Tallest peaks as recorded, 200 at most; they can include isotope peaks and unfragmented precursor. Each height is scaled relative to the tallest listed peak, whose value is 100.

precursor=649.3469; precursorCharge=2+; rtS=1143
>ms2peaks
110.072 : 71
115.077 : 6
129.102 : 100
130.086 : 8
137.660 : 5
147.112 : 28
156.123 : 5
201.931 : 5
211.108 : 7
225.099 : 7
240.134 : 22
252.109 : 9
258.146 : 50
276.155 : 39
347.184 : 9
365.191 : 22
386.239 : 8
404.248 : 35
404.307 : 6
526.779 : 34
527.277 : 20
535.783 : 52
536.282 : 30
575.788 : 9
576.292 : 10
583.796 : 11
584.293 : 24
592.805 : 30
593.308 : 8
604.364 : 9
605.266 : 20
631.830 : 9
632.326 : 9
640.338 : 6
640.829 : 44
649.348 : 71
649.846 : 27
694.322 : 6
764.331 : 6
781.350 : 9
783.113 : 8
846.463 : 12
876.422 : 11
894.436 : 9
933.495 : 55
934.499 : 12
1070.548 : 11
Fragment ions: 110.072 immonium H, 129.102 y1-H2O, 130.086 y1-NH3, 147.112 y1, 211.108 b2-NH3, 225.099 int. HS, 252.109 int. NH, 258.146 y2-H2O, 276.155 y2, 347.184 b3-H2O, 365.191 b3, 386.239 y3-H2O, 404.248 y3, 526.779 y9-H2O^2, 527.277 y9-H2O^2 13C, 535.783 y9^2, 536.282 y9^2 13C, 576.292 b10^2, 583.796 y10-H2O^2, 584.293 y10-NH3^2, 592.805 y10^2, 593.308 y10^2 13C, 604.364 y5, 640.338 parent-H2O^2, 640.829 parent-NH3^2, 649.348 parent^2, 649.846 parent^2 13C, 694.322 b6, 764.331 b7-NH3, 781.350 b7, 846.463 y7, 876.422 b8-H2O, 894.436 b8, 933.495 y8, 934.499 y8 13C, 1070.548 y9
Candidates, best first: {"INHSNQSIKEK": "secure, 99%"}
Modifications: none
Error: +0.5 ppm
Matched intensity: 90%
Source protein: Armadillo repeat-containing protein 10 (ARMC10, Q8N2F6)
Residues: 147-157
Measured neutral mass: 1296.679 Da
Stretches of unproven order: N5-Q6

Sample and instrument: In terms of species, the sample is from Homo sapiens. The sample: run type: fraction series; material: kidney cortex biopsy, pooled; fraction: gel slice 18. Protease: trypsin. The peptides were measured on Q Exactive HF.